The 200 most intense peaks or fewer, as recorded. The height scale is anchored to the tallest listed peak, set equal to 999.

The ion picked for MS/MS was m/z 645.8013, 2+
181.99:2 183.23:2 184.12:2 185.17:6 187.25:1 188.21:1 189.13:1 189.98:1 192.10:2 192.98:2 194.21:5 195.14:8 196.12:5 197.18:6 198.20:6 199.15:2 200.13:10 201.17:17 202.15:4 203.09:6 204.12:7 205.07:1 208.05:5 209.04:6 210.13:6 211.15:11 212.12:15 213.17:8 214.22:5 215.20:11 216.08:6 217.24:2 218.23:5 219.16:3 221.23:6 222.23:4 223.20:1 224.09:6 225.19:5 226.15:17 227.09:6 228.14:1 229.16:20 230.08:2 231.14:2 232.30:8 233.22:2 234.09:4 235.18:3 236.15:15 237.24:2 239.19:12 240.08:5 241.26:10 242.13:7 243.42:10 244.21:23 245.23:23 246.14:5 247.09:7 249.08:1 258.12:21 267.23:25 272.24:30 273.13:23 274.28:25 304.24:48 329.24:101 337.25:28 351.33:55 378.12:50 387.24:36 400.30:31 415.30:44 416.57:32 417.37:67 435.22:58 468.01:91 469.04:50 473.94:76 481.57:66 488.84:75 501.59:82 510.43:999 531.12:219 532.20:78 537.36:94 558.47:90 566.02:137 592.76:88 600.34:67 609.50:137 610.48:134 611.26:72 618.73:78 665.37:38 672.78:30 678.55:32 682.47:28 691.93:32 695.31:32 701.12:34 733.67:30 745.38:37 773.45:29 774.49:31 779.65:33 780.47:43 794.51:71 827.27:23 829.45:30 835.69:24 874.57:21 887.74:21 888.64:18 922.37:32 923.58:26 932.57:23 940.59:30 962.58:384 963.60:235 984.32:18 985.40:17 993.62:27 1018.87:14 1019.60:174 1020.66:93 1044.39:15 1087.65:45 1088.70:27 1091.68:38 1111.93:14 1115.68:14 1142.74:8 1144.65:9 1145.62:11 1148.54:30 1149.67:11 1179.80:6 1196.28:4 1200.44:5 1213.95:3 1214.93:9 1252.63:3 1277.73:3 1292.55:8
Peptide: none found

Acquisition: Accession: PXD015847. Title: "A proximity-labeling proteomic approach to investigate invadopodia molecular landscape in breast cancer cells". In terms of species, the sample is from Homo sapiens. BioID proximity biotinylation was used to map the in-cell neighbours of the invadopodia protein Tks5 in MDA-MB-231 breast cancer cells seeded on gelatin. Biotinylated proteins captured from cells expressing full-length Tks5-BirA*, PX-domain-deleted Tks5-BirA* (short form, not localized to invadopodia) or BirA* alone were compared by label-free quantification, with biological duplicates each injected three times. Sample conditions: strain: MDA-MB-231; material: cells; extract: avidin pulldown of biotinylated proteins. The proteins underwent trypsin digestion. Acquisition instrument: LTQ Orbitrap Velos. Expect fragment mass errors of up to 0.5 m/z.